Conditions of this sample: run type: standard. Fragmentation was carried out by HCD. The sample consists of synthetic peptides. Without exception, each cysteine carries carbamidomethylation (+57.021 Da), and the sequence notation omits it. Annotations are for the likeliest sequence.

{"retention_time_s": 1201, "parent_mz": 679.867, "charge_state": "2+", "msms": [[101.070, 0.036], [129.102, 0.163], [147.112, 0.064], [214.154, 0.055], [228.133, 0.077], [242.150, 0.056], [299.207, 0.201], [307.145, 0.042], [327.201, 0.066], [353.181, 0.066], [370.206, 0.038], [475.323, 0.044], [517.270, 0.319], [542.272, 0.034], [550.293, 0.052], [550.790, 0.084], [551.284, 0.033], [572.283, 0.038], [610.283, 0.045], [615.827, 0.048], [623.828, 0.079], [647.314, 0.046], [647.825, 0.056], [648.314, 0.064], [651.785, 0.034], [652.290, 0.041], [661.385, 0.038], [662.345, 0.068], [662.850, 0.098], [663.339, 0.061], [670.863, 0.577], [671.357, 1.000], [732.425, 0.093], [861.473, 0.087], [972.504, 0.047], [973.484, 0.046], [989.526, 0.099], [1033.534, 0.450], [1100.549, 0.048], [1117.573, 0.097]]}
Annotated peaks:
- a1, 101.070
- y1-18, 129.102
- y1, 147.112
- a2, 214.154
- b2, 242.150
- b3-17, 353.181
- b3, 370.206
- y4, 475.323
- y10-18^2+, 550.293
- y10-17^2+, 550.790
- b5-17, 610.283
- y11^2+, 615.827
- y6, 661.385
- parent-18^2+, 670.863
- parent-17^2+, 671.357
- y7, 732.425
- y8, 861.473
- y9-17, 972.504
- y9, 989.526
- y10-17, 1100.549
- y10, 1117.573
Peptide matches:
- QLQQEAADSLKK, probability 99%
Formula: C57H99N17O21
Theoretical neutral mass: 1357.7201 Da
Matched intensity: 60%
Bond coverage: 8 of 11
Measured neutral mass: 1357.719 Da